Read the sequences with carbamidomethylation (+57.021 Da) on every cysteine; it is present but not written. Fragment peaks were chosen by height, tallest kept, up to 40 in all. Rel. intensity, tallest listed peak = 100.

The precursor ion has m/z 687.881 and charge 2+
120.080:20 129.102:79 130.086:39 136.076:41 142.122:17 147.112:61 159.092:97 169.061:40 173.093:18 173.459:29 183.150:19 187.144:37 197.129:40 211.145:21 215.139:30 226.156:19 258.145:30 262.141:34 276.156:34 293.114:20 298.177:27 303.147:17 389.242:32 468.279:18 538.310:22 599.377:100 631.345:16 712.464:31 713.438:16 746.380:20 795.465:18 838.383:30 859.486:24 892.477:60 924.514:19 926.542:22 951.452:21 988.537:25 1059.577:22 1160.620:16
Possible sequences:
1. LTTAEM[Oxidation]LPIIEK 0.99
Mods: oxidation on M6
Formula: C61H107N13O20S
Matched intensity: 55%
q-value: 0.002
From protein: HMGL-like protein (oadA, D5RB19)
Protein's organism: Fusobacterium nucleatum
Neutral mass: 1373.747 Da
Order not shown by the fragments: P8-I9
Fragment ions:
m/z 129.102: y1-H2O+
m/z 130.086: y1-NH3+
m/z 147.112: y1+
m/z 173.093: internal TA
m/z 183.150: internal LP-CO
m/z 187.144: a2+
m/z 197.129: b2-H2O+
m/z 211.145: internal LP
m/z 215.139: b2+
m/z 258.145: y2-H2O+
m/z 276.156: y2+
m/z 298.177: b3-H2O+
m/z 389.242: y3+
m/z 599.377: y5+
m/z 631.345: y11++
m/z 712.464: y6+
m/z 859.486: y7+
m/z 988.537: y8+
m/z 1059.577: y9+
m/z 1160.620: y10+

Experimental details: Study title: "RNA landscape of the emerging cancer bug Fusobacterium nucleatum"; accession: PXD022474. The biological material was derived from Fusobacterium nucleatum subsp. nucleatum ATCC 23726. Recorded for this sample: strain: ATCC 23726. Protease used: trypsin. The measurements used Orbitrap Fusion as the mass spectrometer and HCD for fragmentation.